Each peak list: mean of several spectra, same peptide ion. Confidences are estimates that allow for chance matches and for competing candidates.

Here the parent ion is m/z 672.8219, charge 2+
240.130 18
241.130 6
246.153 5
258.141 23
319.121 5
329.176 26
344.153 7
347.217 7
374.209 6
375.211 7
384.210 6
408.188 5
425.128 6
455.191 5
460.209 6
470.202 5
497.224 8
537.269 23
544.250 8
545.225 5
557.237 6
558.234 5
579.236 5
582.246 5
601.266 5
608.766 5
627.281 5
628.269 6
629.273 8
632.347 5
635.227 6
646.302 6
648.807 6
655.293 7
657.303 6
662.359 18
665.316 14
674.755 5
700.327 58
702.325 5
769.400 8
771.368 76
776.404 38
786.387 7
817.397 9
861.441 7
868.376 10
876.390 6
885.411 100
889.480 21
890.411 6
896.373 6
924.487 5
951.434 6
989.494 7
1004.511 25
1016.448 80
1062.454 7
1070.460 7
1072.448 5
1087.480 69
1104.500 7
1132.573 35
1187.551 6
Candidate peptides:
1. ASVAMNAYYQAR [99%]
Modifications: none
Bonds covered: 8 of 11
Peak labels: 240.130 = b3-H2O+, 241.130 = b3-H2O+ 13C, 246.153 = y2+, 258.141 = b3+, 329.176 = b4+, 374.209 = y3+, 455.191 = int YYQ, 460.209 = b5+, 537.269 = y4+, 544.250 = y9++, 557.237 = b6-NH3+, 627.281 = b7-H2O+, 628.269 = b7-NH3+, 700.327 = y5+, 771.368 = y6+, 868.376 = y7-NH3+, 885.411 = y7+, 1016.448 = y8+, 1070.460 = y9-NH3+, 1087.480 = y9+

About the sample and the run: Sample source (organism): Zea mays. Peptides were fragmented with CID.